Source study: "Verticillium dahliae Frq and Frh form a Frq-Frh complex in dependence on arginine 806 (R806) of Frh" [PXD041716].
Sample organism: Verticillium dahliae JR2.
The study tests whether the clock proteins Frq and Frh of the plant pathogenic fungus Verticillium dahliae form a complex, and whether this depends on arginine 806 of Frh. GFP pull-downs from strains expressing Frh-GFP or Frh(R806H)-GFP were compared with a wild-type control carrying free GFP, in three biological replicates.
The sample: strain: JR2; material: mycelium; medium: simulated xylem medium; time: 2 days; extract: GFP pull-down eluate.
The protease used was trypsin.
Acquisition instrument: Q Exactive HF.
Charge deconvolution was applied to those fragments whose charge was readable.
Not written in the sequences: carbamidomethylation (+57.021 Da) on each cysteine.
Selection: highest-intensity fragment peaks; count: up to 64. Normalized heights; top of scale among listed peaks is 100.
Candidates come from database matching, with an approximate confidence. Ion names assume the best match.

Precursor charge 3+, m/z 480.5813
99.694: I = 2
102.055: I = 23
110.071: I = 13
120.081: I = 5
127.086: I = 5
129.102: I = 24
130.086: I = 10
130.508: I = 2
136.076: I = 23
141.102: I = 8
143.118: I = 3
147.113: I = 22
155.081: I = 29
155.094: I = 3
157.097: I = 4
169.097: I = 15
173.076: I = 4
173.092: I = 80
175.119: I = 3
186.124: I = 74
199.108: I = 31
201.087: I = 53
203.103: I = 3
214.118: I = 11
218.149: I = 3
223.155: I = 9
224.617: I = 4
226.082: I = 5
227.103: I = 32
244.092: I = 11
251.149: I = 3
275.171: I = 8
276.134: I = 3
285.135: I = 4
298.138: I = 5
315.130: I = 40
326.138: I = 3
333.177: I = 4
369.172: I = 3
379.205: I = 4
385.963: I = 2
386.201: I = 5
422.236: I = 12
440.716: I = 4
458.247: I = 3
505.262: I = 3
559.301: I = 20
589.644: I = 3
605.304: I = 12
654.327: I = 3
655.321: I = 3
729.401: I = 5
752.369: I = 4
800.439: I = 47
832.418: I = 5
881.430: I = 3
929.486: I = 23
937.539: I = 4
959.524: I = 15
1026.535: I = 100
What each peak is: 147.113 (y1), 275.171 (y2), 422.236 (y3), 559.301 (y4), 729.401 (y6), 800.439 (y7), 929.486 (y8), 1026.535 (y9), 201.087 (b2), 315.130 (b3), 881.430 (b9), 129.102 (y1-H2O), 130.086 (y1-NH3), 505.262 (y9-NH3(2+)), 173.092 (a2), 186.124 (internal NV-CO), 199.108 (internal PE-CO), 214.118 (internal NV), 223.155 (internal IH-CO), 226.082 (internal EN-H2O), 227.103 (internal PE), 244.092 (internal EN), 251.149 (internal IH), 276.134 (internal FQ), 285.135 (internal HF), 298.138 (internal PEA), 379.205 (internal AGIH), 605.304 (internal PEAGIH), 102.055 (imm E), 110.071 (imm H), 120.081 (imm F)
Possible peptides:
  AENVPEAGIHFQK: 99%
Molecular formula: C64H98N18O20; Matched intensity: 80%; Bonds covered: 10 of 12; Measured neutral mass: 1438.722 Da; Termini: one end was not made by the enzyme; Order not shown by the fragments: A1-E2, G8-I9